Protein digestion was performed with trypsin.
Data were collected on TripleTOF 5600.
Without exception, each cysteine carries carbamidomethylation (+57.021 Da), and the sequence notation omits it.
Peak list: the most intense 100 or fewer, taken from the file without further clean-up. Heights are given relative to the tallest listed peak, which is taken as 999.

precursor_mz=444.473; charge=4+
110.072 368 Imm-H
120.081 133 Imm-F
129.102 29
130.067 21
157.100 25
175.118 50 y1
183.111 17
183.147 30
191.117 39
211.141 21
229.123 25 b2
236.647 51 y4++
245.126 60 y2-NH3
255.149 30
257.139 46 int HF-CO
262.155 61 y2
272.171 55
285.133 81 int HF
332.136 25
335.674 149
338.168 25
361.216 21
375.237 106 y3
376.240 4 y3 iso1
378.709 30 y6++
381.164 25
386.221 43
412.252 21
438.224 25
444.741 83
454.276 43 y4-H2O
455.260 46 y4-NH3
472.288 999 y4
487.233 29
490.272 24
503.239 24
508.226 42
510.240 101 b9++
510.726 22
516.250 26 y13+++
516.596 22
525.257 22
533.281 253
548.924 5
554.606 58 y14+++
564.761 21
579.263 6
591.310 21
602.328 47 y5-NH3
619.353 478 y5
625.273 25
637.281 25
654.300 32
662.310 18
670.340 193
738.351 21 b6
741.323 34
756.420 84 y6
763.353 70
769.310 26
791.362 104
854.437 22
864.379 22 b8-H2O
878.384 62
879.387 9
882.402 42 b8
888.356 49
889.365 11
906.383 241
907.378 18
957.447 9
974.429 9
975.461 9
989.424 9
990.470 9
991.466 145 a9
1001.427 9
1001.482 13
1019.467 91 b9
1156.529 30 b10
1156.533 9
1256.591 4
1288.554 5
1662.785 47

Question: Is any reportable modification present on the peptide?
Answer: Modifications to report: none.

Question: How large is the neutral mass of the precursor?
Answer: Multiplying (m/z − 1.00728) by 4 gives a neutral mass of 1773.863 Da.

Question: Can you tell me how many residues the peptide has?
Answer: It has 15 residues.

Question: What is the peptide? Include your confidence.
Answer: LDTHRDGSHHFPISR
Conf.: near certain, 99%

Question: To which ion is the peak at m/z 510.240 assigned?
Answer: The peak at m/z 510.240 comes from b9++, that is, the first 9 residues (LDTHRDGSH), charge 2+.

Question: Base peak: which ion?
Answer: The ion observed at m/z 472.288 is y4. It represents the last 4 residues (PISR), charge 1+.

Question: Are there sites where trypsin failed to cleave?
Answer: No cut occurred after R5, so the count is 1.